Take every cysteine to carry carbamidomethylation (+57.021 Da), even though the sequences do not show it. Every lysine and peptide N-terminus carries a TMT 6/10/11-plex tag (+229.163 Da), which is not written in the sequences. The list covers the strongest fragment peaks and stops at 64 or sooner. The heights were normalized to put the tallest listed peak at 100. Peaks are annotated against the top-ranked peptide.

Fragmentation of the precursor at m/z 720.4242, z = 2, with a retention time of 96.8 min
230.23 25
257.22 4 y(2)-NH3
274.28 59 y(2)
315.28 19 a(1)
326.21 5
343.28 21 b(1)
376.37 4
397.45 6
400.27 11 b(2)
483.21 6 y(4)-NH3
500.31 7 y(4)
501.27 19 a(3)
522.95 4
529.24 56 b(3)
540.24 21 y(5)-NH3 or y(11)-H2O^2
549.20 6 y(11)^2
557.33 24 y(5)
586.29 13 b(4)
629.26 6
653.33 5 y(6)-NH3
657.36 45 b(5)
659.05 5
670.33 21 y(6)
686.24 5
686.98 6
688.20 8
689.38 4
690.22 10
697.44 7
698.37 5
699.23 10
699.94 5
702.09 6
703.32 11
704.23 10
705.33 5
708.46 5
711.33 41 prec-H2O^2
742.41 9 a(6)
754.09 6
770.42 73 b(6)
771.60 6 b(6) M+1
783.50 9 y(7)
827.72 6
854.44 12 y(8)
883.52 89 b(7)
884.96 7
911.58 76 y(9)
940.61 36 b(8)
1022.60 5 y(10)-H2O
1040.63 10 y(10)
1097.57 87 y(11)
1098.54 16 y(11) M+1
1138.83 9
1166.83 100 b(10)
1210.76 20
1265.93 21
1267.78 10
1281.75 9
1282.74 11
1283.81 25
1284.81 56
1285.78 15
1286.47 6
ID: IGEGAIIGPEVR [99%]
Modified residues: only the fixed ones
Chemical formula: C61[13C]4H111N16[15N]O19
Share of listed intensity explained: 72%
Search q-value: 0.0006
Species: Paratrimastix pyriformis
Order taken from the database: P9-E10, V11-R12

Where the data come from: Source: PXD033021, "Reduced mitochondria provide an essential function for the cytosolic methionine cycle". The biological source of the sample is Paratrimastix pyriformis. The sample: material: cells; tmt channels: differential centrifugation subcellular fractions (LOPIT). Digestion was done with trypsin. The fragmentation method was CID, and the measurements were made on Orbitrap Fusion. Expect fragment mass errors of up to 0.5 m/z.